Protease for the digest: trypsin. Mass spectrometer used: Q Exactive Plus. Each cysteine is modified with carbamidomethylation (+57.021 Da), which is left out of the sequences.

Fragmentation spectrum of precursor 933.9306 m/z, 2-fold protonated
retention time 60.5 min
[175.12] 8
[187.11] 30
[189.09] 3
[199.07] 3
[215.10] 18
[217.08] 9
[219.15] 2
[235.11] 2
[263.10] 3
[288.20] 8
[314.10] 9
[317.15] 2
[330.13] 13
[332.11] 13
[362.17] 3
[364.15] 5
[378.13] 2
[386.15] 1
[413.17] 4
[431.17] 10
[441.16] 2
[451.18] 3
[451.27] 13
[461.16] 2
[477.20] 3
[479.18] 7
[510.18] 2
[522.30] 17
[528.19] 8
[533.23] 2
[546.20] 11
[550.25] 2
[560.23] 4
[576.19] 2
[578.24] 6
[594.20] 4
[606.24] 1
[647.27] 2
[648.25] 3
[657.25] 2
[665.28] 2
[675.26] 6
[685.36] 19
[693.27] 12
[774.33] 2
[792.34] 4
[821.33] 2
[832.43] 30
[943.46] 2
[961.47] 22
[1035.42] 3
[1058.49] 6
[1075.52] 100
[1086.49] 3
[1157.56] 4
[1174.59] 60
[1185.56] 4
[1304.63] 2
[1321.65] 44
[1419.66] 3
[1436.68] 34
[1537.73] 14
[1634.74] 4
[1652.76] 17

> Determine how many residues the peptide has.
The peptide has 15 residues.

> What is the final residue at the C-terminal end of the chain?
Arginine [R].

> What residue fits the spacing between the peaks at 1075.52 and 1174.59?
Between the peaks lies a gap of 99.07, matching valine (V), for which the residue mass is 99.07.

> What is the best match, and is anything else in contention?
DVDTDFVNEFYAYLR
ID confidence: 0.99

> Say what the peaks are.
175.12 [y1] | 187.11 [a2] | 189.09 [int. DT-CO] | 199.07 [int. DT-H2O] | 215.10 [b2] | 217.08 [int. DT] | 235.11 [int. YA] | 263.10 [int. DF] | 288.20 [y2] | 314.10 [int. DTD-H2O] | 330.13 [b3] | 332.11 [int. DTD] | 362.17 [int. DFV] | 364.15 [int. TDF] | 413.17 [b4-H2O] | 431.17 [b4] | 451.27 [y3] | 479.18 [int. DTDF] | 522.30 [y4] | 528.19 [b5-H2O] | 546.20 [b5] | 665.28 [a6] | 675.26 [b6-H2O] | 685.36 [y5] | 693.27 [b6] | 774.33 [b7-H2O] | 792.34 [b7] | 832.43 [y6] | 943.46 [y7-H2O] | 961.47 [y7] | 1035.42 [b9] | 1058.49 [y8-NH3] | 1075.52 [y8] | 1157.56 [y9-NH3] | 1174.59 [y9] | 1304.63 [y10-NH3] | 1321.65 [y10] | 1419.66 [y11-NH3] | 1436.68 [y11] | 1537.73 [y12] | 1634.74 [y13-H2O] | 1652.76 [y13]

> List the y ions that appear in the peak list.
y1, y2, y3, y4, y5, y6, y7, y8, y9, y10, y11, y12 and y13.

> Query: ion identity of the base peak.
The ion at m/z 1075.52 is y8, corresponding to the last 8 residues (NEFYAYLR), charge 1+.